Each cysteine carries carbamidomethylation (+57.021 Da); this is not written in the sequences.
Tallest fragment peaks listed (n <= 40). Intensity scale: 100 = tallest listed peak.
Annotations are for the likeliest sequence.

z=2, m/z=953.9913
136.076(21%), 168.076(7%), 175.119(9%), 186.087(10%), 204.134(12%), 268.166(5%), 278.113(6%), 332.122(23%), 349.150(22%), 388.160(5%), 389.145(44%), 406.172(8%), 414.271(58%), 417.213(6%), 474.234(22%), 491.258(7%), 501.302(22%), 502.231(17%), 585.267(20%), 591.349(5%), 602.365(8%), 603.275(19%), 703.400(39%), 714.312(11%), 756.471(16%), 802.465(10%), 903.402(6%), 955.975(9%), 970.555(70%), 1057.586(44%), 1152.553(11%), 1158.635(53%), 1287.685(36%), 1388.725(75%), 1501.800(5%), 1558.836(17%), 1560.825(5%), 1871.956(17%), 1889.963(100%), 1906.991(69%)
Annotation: 136.076 -> imm Y, 168.076 -> b2-H2O, 186.087 -> b2, 204.134 -> y2, 268.166 -> int. PAV, 278.113 -> int. GYG, 332.122 -> b3-NH3, 349.150 -> b3, 388.160 -> b4-H2O, 389.145 -> b4-NH3, 406.172 -> b4, 414.271 -> y4, 501.302 -> y5, 502.231 -> b5-NH3, 603.275 -> b6-NH3, 703.400 -> y7, 802.465 -> y8, 970.555 -> y10, 1057.586 -> y11, 1158.635 -> y12, 1287.685 -> y13, 1388.725 -> y14, 1501.800 -> y15, 1558.836 -> y16
ID: QGYGLTETSPAVTTSPLGK
Match confidence: 99%
Modifications: none | Formula: C83H135N21O30 | Monoisotopic mass: 1905.9684 Da | Backbone bonds with an ion: 13 of 18 | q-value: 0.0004 | Protein's organism: Nematostella vectensis | Observed mass: 1905.968 Da | Residues whose order the peaks leave open: Q1-G2, P10-A11, P16-L17, G18-K19

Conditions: Species sampled: Nematostella vectensis. Proteins were digested with trypsin. MS used: Q Exactive. These are deconvoluted peaks, so an ion of higher charge, the precursor included, can appear at its 1+ m/z.